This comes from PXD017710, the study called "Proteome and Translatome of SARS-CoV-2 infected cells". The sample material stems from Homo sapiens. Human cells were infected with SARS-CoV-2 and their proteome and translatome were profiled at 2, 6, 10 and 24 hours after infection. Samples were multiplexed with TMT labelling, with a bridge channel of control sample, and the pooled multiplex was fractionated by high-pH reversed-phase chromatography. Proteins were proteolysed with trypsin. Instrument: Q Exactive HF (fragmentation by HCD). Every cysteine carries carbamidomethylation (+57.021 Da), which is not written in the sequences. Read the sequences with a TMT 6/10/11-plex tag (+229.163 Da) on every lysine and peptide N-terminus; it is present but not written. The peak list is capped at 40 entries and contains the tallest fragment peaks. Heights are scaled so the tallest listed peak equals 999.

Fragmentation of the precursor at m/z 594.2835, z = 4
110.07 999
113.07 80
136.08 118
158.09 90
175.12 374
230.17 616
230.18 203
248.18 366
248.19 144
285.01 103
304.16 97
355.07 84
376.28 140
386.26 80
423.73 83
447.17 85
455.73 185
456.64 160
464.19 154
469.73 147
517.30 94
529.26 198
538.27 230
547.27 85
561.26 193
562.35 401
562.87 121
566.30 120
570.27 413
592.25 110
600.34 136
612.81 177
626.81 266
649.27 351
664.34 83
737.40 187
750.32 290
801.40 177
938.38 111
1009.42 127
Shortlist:
1. GVMM[+15.9949]HHSNLIAGMTGQCER - 90%
2. GVM[+15.9949]MHHSNLIAGMTGQCER - 5%
PTMs: oxidation on M4 | Chemical formula: C93[13C]4H161N30[15N]O30S4 | Calculated mass: 2373.1013 Da | Precursor mass error: +1.5 ppm | Intensity explained: 63% | Backbone bonds with an ion: 15 of 18 | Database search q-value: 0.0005 | Source protein: Long-chain-fatty-acid--CoA ligase 4 (ACSL4, O60488) | Protein positions: 287-305 | Observed mass: 2373.105 Da
Fragment matches (best match): y1 175.12, y2 304.16, y3 464.19, y4 592.25, y5 649.27, y6 750.32, y8 938.38, y9 1009.42, b2 386.26, b3 517.30, b4 664.34, b5 801.40, b6^2+ 469.73, b8^2+ 570.27, b9^2+ 626.81, y1-17 158.09, y3-17 447.17, b4-64 600.34, b5-64 737.40, b8-18^2+ 561.26, immonium H 110.07, cleaved tag 230.17